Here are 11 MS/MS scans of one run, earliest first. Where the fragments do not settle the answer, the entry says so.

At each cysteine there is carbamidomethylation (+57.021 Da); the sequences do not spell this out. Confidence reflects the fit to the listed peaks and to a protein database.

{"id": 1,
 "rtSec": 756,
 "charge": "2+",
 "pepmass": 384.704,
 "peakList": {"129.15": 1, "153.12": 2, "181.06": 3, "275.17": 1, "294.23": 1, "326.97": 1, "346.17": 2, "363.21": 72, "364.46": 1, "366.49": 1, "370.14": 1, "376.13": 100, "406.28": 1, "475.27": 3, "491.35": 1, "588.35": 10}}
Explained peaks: b1 181.06, y3 275.17, prec-H2O²⁺ 376.13, y5 475.27, y6 588.35
Suggested sequence: [+43.0058]-HLEAGAK - 35%; else [+43.0058]-HIEAGAK - 35%

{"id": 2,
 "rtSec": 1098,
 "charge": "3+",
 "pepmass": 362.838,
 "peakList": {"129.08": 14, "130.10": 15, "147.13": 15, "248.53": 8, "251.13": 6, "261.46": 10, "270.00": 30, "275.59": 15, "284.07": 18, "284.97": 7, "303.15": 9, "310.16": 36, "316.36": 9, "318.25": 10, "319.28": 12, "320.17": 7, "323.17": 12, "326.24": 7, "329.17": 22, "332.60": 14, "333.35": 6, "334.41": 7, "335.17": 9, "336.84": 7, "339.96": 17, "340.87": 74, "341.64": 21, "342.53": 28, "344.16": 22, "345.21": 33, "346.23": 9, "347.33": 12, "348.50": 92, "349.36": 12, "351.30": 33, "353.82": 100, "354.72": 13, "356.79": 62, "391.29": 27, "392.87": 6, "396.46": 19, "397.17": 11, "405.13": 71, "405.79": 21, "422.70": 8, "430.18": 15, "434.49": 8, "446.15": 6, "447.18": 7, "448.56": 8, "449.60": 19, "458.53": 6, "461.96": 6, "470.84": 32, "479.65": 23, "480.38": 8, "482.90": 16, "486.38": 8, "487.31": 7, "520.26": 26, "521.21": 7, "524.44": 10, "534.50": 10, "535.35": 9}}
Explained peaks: y1 147.13, b4²⁺ 284.07, y5²⁺ 329.17, b5²⁺ 348.50, prec-H2O³⁺ 356.79, y3 391.29, b6²⁺ 405.13, b3 430.18, b7²⁺ 470.84, y4 520.26, y4+i 521.21
Suggested sequence: [+43.0058]-DRDHELMK - 40%

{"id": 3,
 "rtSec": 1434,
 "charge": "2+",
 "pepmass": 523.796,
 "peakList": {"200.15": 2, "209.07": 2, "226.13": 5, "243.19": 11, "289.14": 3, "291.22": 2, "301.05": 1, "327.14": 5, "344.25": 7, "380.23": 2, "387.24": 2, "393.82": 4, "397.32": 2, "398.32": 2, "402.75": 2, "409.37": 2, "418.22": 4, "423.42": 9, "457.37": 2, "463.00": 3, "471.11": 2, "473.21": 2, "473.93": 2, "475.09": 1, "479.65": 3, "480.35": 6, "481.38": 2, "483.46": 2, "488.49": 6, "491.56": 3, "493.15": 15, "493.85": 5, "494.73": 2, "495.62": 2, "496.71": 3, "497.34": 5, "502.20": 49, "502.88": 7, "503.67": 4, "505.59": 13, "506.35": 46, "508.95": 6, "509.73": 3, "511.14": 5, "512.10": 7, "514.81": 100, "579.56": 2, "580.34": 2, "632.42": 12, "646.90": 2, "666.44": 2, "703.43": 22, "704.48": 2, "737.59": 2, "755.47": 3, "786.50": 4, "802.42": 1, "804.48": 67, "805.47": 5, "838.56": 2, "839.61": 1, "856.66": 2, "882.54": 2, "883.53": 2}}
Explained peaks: y2-H2O 200.15, b2-NH3 226.13, b2 243.19, y3 289.14, b3-NH3 327.14, b3 344.25, b4-H2O 397.32, y4 418.22, prec-H2O²⁺ 514.81, y6 632.42, y7 703.43, y7+i 704.48, y8-H2O 786.50, y8 804.48, y8+i 805.47
Suggested sequence: [+43.0058]-AKTALTEAAK - 45%; else AK[+43.0058]TALTEAAK - 45%
Protein match: Small ribosomal subunit protein bS20 (rpsT, P21477)

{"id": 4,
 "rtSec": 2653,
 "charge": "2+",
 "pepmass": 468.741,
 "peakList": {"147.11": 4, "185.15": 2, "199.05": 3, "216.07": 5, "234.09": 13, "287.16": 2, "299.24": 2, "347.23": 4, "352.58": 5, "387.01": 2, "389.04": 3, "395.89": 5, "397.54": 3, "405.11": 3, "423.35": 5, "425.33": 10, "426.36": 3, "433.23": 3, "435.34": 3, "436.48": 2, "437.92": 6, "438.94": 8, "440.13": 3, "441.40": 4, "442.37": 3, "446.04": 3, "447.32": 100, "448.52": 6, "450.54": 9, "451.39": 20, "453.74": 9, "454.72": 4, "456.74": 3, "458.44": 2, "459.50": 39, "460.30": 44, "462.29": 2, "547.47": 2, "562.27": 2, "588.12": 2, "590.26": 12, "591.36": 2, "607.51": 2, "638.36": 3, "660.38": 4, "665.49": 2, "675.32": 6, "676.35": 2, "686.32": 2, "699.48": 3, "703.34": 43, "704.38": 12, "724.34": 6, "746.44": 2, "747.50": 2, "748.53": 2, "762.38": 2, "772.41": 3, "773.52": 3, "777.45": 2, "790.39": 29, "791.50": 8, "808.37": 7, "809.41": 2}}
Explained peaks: y1 147.11, y2 234.09, b2 299.24, y3 347.23, prec-H2O²⁺ 459.50, a4 562.27, b4 590.26, b4+i 591.36, y5 638.36, a5 675.32, b5-NH3 686.32, b5 703.34, b5+i 704.38, a6 762.38, b6-H2O 772.41, y6-NH3 777.45, b6 790.39, b6+i 791.50
Suggested sequence: [+43.0058]-VRCMLSK - 90%
Calculated monoisotopic mass: 935.4681 Da | Protein match: Uncharacterized ABC transporter ATP-binding protein YkpA (ykpA, O31716)

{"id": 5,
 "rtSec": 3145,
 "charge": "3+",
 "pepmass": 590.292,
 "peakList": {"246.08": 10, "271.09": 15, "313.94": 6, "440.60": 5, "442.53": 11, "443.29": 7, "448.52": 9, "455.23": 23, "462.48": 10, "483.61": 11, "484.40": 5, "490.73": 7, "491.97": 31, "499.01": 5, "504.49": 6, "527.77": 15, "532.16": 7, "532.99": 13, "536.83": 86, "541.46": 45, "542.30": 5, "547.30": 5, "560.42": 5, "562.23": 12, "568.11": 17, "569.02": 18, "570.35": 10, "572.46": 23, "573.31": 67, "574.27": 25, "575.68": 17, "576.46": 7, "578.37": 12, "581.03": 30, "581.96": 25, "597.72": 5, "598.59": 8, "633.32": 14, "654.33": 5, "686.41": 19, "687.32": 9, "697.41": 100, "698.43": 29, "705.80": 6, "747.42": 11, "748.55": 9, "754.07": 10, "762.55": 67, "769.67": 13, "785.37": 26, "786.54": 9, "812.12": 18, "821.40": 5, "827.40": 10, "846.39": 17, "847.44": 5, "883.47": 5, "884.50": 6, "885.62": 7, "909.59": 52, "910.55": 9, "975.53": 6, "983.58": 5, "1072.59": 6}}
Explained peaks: y2 246.08, b8²⁺ 462.48, y9²⁺ 536.83, b10²⁺ 569.02, y5 633.32, b6 697.41, b6+i 698.43, y6 747.42, b13²⁺ 762.55, b14²⁺ 812.12, y7 846.39, y7+i 847.44, y8 975.53, y9 1072.59
Suggested sequence: [+43.0058]-GGVRFHPEVNEEEVK - 85%
Calculated monoisotopic mass: 1767.8540 Da | Protein match: Catabolic NAD-specific glutamate dehydrogenase RocG (rocG, P39633)

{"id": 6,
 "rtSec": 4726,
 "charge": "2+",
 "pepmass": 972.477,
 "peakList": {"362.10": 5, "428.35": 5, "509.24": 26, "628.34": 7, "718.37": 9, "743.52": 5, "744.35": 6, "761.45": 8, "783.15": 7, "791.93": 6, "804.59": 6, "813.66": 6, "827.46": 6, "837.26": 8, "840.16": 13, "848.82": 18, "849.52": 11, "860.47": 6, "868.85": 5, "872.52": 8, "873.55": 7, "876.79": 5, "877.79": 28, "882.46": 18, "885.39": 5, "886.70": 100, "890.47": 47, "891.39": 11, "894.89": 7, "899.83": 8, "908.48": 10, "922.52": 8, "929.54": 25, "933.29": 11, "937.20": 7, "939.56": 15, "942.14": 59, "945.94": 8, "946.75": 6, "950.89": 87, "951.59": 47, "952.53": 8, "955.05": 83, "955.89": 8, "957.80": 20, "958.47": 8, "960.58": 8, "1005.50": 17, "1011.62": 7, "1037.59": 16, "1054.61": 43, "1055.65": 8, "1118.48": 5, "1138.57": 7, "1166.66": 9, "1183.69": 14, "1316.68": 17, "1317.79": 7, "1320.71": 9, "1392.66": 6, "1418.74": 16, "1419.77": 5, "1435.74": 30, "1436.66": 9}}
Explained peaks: b3 428.35, y4 509.24, b5 628.34, b12²⁺ 718.37, y6-H2O 743.52, y6-NH3 744.35, y6 761.45, b13²⁺ 791.93, y14²⁺ 837.26, y7-H2O 872.52, y15²⁺ 886.70, y7 890.47, y7+i 891.39, b8-NH3 922.52, b8 939.56, y8 1005.50, b9-NH3 1037.59, b9 1054.61, b9+i 1055.65, y9 1118.48, b10-NH3 1166.66, b10 1183.69, y11 1316.68, y11+i 1317.79, b11 1320.71, b12-NH3 1418.74, b12-NH3+i 1419.77, b12 1435.74, b12+i 1436.66
Suggested sequence: [+43.0058]-EVRLSPTIDEHDFNTK - 65%

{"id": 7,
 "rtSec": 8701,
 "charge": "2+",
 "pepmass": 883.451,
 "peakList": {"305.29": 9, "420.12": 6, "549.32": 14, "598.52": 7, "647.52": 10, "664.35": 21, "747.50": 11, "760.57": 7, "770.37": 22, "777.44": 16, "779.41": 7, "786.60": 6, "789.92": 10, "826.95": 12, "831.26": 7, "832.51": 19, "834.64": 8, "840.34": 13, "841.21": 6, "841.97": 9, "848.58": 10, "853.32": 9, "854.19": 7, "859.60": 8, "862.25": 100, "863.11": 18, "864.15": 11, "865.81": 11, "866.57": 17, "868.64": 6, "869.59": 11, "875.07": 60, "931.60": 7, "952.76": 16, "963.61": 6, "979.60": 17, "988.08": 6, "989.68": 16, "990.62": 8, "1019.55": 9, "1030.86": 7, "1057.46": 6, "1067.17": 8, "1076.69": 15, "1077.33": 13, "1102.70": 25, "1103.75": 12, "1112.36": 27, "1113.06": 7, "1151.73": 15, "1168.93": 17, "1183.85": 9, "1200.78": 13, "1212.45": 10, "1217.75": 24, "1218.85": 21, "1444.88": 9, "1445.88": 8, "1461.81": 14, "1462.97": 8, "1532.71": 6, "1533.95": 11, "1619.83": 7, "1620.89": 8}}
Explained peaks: y3 305.29, y5 549.32, y6 664.35, b6 747.50, y7 777.44, b7-NH3 859.60, b8 989.68, b8+i 990.62, y9 1019.55, b9 1102.70, b9+i 1103.75, b10-NH3 1200.78, b10 1217.75, b10+i 1218.85, b12 1461.81, b12+i 1462.97, b13 1532.71, b14 1619.83, b14+i 1620.89
Suggested sequence: [+43.0058]-AISRIYELLDEDASK - 80%

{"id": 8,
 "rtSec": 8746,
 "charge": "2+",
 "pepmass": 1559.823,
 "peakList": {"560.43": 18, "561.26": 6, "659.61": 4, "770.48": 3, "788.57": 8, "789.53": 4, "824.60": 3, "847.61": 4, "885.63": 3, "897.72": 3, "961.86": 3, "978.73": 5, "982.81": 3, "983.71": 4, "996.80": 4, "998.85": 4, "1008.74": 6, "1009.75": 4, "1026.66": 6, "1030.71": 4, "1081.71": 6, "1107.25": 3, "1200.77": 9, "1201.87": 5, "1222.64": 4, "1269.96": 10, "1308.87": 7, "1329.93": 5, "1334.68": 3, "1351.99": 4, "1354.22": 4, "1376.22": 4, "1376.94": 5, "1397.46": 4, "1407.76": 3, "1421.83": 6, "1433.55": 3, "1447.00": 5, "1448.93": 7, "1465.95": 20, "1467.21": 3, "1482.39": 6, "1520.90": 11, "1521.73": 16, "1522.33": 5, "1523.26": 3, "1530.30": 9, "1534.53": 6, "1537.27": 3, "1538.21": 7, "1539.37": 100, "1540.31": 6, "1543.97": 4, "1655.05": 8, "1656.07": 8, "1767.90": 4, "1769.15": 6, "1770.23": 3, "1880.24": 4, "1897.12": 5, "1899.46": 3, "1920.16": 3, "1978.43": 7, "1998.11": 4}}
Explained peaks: y5 560.43, y5+i 561.26, y6 659.61, y7-H2O 770.48, y7 788.57, y7+i 789.53, b9-H2O 1008.74, b9 1026.66, y9 1030.71, y11 1200.77, y11+i 1201.87, b11 1222.64, y12 1329.93, b13-H2O 1447.00, y15 1655.05, y15+i 1656.07, y17 1897.12
Suggested sequence: [+43.0058]-LVLNVGYSHPVEIVPEEGIEIEVPSQTK - 35%

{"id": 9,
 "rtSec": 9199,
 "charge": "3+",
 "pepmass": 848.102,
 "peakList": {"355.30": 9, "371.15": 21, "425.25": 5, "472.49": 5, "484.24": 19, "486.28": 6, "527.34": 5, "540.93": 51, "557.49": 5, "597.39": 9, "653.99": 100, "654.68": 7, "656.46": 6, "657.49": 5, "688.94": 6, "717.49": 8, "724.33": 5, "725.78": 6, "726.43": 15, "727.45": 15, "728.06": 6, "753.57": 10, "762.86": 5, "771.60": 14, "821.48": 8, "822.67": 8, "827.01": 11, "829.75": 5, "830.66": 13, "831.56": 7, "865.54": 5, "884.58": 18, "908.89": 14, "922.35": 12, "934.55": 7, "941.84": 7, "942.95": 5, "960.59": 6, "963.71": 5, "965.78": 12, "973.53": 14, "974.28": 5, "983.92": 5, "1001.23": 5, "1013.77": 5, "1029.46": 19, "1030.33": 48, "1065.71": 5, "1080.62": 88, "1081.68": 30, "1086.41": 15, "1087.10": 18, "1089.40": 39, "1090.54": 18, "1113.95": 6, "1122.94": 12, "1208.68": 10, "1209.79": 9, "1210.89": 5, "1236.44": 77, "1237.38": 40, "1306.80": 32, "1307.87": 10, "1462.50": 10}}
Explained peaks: b3 371.15, b4 484.24, y4 486.28, y10²⁺ 540.93, y5 557.49, b5 597.39, y12²⁺ 653.99, y6 656.46, b6 726.43, y7 or b13-H2O²⁺ 771.60, y15²⁺ 865.54, y8 884.58, y16²⁺ 908.89, b8 960.59, y17²⁺ 973.53, b18²⁺ 1029.46, y18²⁺ 1030.33, y10 1080.62, y10+i 1081.68, y19²⁺ 1086.41, b9 1089.40, b9+i 1090.54, b10 1236.44, b10+i 1237.38, y12 1306.80, y12+i 1307.87, b12 1462.50
Suggested sequence: [+43.0058]-DLVILESM[+15.9949]EFPEPVIDVAIEPK - 85%
Calculated monoisotopic mass: 2541.2924 Da | Protein match: Elongation factor G (fusA, P80868)

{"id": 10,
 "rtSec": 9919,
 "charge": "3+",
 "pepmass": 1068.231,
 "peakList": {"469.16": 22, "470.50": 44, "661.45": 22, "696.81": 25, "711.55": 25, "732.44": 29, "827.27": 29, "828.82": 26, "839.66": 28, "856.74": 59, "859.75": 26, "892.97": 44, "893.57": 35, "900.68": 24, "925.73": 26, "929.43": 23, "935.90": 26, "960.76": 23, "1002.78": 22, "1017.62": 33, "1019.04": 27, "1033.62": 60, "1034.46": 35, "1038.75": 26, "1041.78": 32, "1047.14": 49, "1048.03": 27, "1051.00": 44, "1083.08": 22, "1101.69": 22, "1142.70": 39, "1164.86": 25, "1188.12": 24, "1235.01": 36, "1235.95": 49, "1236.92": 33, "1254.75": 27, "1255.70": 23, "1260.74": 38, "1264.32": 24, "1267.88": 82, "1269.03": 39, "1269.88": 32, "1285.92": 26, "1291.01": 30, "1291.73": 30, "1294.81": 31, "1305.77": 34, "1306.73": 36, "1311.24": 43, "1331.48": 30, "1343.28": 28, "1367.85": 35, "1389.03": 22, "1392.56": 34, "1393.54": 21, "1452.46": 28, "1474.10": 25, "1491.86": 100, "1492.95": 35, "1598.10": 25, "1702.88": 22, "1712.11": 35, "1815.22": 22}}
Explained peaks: no ion series assigned
Suggested sequence: none found

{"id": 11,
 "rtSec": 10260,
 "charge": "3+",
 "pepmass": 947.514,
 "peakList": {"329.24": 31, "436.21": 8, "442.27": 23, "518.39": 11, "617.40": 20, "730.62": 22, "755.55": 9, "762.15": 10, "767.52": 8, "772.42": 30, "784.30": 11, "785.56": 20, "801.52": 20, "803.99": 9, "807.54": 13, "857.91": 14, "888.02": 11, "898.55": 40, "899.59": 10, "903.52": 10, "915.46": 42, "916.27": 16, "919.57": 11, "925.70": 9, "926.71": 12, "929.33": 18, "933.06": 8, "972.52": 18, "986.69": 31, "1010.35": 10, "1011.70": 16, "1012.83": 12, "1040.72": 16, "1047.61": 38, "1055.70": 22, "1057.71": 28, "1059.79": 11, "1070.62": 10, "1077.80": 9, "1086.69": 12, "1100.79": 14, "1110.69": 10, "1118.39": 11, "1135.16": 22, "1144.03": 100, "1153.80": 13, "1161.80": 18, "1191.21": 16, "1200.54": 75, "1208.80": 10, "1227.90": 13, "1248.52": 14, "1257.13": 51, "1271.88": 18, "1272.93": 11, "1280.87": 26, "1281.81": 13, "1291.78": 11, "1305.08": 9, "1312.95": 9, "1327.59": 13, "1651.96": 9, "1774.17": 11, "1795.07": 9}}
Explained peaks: b3 329.24, b4 442.27, y5 518.39, y6 617.40, y7 730.62, b7-H2O 767.52, y16²⁺ 772.42, b7 or b15²⁺ 785.56, y8 801.52, y17²⁺ 807.54, y18²⁺ 857.91, b8 898.55, b8+i 899.59, y9 or y19²⁺ 915.46, y20²⁺ 972.52, y10 986.69, b9 1011.70, b9+i 1012.83, y11-NH3 1040.72, y11 1057.71, y23²⁺ 1144.03, y24²⁺ 1200.54, b11 1227.90, y25²⁺ 1257.13, y13 1271.88, y13+i 1272.93, b12-H2O 1280.87, b12-H2O+i 1281.81
Suggested sequence: [+43.0058]-TAILIDDIIDTAGTITLAANALVENGAK - 85%
Calculated monoisotopic mass: 2839.5179 Da | Protein match: Ribose-phosphate pyrophosphokinase (prs, P14193)

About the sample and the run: The sample was sourced from Bacillus subtilis subsp. subtilis str. 168. It compares small protein enrichment on small-pore solid phase material, alternative proteases to trypsin (Lys-C, Arg-C, chymotrypsin) and a proteogenomic search database, and applies the protocol to cells grown under 14 conditions. Sample details: strain: 168 trp+; material: cells; extract: Lys-C digest; method: LTQ Orbitrap Elite, CID. Digestion protease: trypsin. Fragment ions were generated by CID. Expect fragment mass errors of up to 0.5 m/z.